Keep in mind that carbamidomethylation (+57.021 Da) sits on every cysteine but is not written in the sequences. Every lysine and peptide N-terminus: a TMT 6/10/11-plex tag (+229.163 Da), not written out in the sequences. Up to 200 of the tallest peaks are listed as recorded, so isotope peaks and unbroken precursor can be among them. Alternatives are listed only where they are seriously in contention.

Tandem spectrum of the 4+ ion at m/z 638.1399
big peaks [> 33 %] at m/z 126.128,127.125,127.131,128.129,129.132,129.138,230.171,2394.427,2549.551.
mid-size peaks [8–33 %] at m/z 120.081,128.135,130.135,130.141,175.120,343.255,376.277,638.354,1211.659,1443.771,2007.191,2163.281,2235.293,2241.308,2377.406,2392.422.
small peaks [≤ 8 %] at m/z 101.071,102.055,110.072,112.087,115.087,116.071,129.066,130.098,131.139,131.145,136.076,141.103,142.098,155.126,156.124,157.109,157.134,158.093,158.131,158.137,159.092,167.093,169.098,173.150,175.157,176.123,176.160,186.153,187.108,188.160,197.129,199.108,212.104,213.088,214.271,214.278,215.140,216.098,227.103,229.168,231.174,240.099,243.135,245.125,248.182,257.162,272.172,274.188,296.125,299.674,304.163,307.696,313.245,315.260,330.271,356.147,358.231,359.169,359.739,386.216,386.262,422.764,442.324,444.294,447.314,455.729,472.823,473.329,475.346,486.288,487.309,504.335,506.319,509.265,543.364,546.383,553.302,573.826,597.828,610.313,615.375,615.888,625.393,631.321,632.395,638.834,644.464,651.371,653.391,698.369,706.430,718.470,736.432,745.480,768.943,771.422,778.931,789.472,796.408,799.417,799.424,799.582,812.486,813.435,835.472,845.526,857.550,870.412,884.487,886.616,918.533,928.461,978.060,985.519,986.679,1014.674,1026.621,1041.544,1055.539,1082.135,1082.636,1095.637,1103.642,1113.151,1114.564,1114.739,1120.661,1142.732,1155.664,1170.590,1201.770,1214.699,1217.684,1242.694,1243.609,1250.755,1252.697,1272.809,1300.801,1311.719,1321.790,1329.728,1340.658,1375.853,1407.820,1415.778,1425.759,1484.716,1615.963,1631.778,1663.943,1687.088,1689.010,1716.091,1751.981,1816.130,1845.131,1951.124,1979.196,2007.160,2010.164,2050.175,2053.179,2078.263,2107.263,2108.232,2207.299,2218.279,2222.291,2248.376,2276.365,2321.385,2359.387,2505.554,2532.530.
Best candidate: LVKSQQSAGKEYVGIVR, probability 0.99
Theoretical neutral mass: 2548.5309 Da | Mass error: -0.2 ppm | Cleavages seen: 14 of 16 | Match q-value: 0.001 | Source protein: H/ACA ribonucleoprotein complex subunit DKC1 (DKC1, O60832) | Position in protein: 142-158 | Protein's organism: Homo sapiens | Neutral mass: 2548.530 Da | Order not fixed by the main ion series: S7-A8, G9-K10
Peak identities:
y1	175.120
y2	274.188
y4	444.294
y5	543.364
y6	706.430
y7	835.472
y11	1407.820
y13	1663.943
y15	2108.232
y16	2207.299
y16+++	736.432
b1	343.255
b2	442.324
b3	799.582
b4	886.616
b5	1014.674
b6	1142.732
b8	1300.801
b12	2007.191
b14	2163.281
b14++	1082.135
b15	2276.365
y1-H2O	157.109
y1-NH3	158.093
y2-NH3	257.162
y16-NH3++	1095.637
a1	315.260
a5	986.679
a6	1114.739
a8	1272.809
a12	1979.196
a15	2248.376
prec	2549.551
immonium Q	101.071
immonium E	102.055
immonium R-NH3	112.087
immonium Y	136.076
intact tag	230.171
reporter	126.128
reporter	127.125
reporter	127.131
reporter	128.129
reporter	128.135
reporter	129.132
reporter	129.138
reporter	130.135
reporter	130.141
reporter	131.139
reporter	131.145
y1 iso1	176.123
intact tag iso1	231.174
b14++ iso1	1082.636

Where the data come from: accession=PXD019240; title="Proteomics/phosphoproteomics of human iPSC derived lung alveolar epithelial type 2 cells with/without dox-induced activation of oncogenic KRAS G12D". This sample is of Homo sapiens origin. Experimental condition: strain: iPSC line with NKX2-1 GFP and SFTPC tdTomato reporters; material: iPSC-derived alveolar epithelial type 2 cells; genotype: doxycycline-inducible KRAS G12D in AAVS1; extract: whole proteome; tmt mix: doxycycline vs vehicle. enzyme=trypsin. Spectra were acquired on Q Exactive HF-X. Charge deconvolution was applied to those fragments whose charge was readable.